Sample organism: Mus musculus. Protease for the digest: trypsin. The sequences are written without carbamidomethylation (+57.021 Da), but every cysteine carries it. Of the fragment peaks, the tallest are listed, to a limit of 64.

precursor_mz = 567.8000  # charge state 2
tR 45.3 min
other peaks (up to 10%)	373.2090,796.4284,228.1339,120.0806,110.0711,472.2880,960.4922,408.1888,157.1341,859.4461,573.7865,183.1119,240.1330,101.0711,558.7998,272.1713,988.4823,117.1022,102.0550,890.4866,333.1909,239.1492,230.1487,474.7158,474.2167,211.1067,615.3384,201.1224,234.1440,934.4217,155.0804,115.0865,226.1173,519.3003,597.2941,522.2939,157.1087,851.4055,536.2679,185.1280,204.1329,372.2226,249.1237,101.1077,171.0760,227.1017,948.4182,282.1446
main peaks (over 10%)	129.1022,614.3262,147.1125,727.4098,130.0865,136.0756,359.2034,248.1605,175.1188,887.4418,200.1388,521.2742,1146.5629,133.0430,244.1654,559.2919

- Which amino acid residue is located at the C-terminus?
  Lysine, symbol K.

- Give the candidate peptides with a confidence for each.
  RQLTDLCTK
Match confidence: secure

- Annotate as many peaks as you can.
  y1 147.1125 | y2 248.1605 | y3 408.1888 | y4 521.2742 | b5 614.3262 | b6 727.4098 | b7 887.4418 | b8 988.4823 | y1-H2O 129.1022 | y1-NH3 130.0865 | y2-H2O 230.1487 | b5-NH3 597.2941 | a7 859.4461 | a8 960.4922 | prec-H2O++ 558.7998 | prec-NH3++ 559.2919 | imm. Q 101.0711 | imm. K 101.1077 | imm. C(cam) 133.0430

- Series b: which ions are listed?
  b5, b6, b7 and b8.

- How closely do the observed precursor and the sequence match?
  The calculated m/z equals 567.8004; accordingly, the error equals -0.7 ppm.

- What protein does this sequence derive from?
  LETM1 domain-containing protein 1 (Letmd1, Q924L1), residues 212 to 220.